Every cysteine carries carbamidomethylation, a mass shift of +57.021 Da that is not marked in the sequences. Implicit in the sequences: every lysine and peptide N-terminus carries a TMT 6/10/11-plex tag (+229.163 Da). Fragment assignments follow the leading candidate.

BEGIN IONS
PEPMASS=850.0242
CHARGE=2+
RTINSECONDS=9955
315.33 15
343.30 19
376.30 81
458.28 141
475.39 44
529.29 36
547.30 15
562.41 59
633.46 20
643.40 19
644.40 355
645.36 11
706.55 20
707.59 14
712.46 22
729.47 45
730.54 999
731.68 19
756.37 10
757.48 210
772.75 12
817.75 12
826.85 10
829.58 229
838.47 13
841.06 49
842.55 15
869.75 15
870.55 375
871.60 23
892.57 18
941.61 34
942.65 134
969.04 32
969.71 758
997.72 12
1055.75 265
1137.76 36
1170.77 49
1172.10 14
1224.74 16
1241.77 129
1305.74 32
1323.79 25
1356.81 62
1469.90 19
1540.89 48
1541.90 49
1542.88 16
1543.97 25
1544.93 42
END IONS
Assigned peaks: 376.30 is y1, 475.39 is y2, 562.41 is y3, 633.46 is y4, 730.54 is y5, 829.58 is y6, 942.65 is y7, 1055.75 is y8, 1170.77 is y9, 1241.77 is y10, 1356.81 is y11, 343.30 is b1, 458.28 is b2, 529.29 is b3, 644.40 is b4, 757.48 is b5, 870.55 is b6, 969.71 is b7, 1137.76 is b9, 1323.79 is b11, 712.46 is y5-H2O, 1305.74 is b11-H2O, 315.33 is a1, 729.47 is a5, 941.61 is a7, 841.06 is precursor-H2O²⁺, 645.36 is b4 13C, 731.68 is y5 13C, 871.60 is b6 13C
Candidate: LDADLLVPASVK
Chance of being right: 0.99
Not ruled out: none
Error: +0.3 ppm
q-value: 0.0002
Species: Homo sapiens
Order not shown by the fragments: none

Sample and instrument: Sample from Homo sapiens. Experimental condition: run type: fraction series; strain: Jurkat; material: cells; health: T-cell acute lymphoblastic leukemia cell line; time: 4 hours; tmt channels: vehicle (DMSO) x3, ALV1 1 µM, ALV2 1 µM; fraction: 9. Peptides were produced with trypsin as the protease. Tandem mass spectra were obtained on Orbitrap Fusion Lumos by means of CID fragmentation. Fragment tolerance: 0.5 m/z.